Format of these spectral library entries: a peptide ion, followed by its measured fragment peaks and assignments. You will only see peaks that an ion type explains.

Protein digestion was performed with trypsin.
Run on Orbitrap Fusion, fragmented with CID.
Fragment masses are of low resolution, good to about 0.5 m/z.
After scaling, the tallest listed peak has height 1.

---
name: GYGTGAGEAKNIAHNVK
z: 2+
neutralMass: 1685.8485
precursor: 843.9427
m_z: [568.6,675.3,1180.6,1327.5,734.1,1119.5,892.5,489.2,436.1,1190.6,507.1]
intensity: [1.000,0.721,0.658,0.580,0.551,0.500,0.479,0.471,0.460,0.310,0.284]
label: ["y5+","b8-H2O+","y11+","b14+","y15++","b12+","b10+","b6-H2O+","b5+","b13+","b6+"]
Estimated confidence: 98%